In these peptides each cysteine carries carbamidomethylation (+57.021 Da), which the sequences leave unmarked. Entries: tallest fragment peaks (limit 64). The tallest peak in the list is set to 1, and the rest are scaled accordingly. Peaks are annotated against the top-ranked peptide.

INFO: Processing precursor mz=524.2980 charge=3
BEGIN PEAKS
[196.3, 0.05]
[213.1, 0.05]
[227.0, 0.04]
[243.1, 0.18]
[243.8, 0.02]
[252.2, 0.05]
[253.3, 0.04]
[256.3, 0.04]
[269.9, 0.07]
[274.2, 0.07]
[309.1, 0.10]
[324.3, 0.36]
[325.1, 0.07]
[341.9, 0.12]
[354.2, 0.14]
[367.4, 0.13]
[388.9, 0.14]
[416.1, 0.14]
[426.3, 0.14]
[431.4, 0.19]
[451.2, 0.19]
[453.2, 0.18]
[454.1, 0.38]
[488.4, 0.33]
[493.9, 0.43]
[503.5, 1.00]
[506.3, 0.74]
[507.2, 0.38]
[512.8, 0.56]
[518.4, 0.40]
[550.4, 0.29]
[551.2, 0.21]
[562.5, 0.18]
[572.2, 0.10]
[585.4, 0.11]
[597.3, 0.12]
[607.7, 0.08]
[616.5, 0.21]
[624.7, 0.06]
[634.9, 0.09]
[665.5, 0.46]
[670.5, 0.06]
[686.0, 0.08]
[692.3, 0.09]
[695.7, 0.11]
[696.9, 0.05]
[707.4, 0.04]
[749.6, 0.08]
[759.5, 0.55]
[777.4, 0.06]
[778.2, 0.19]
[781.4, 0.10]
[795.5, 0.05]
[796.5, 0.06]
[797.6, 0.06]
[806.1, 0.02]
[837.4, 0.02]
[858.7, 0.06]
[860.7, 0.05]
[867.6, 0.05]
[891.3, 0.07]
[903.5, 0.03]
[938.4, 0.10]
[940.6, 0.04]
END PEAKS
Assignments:
m/z 416.1: y3
m/z 503.5: y4
m/z 252.2: y4(2+)
m/z 616.5: y5
m/z 309.1: y5(2+)
m/z 759.5: y6
m/z 858.7: y7
m/z 493.9: y8(2+)
m/z 550.4: y9(2+)
m/z 367.4: y9(3+)
m/z 665.5: y11(2+)
m/z 585.4: b5
m/z 795.5: b7-NH3
m/z 518.4: precursor-H2O(3+)
Possible identities:
#1 QLDDLKVE[Methyl]LSQLR: 90%
Modified residues: methylation on E8
Monoisotopic mass: 1569.8726 Da
Matched intensity: 37%
Backbone bonds with an ion: 8 of 12
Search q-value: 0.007
Source protein: Large ribosomal subunit protein uL29 (RPL35, P42766)
Residues: 20-32
Neutral mass: 1569.872 Da

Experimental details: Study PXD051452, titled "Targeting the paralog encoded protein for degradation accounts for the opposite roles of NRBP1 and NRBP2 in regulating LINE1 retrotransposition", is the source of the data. The sample under study is from Homo sapiens. Recorded for this sample: strain: MCF-7; material: cells; extract: immunoprecipitate, in-gel trypsin digest. The sample was digested using trypsin. Fragment masses are of low resolution, good to about 0.5 m/z.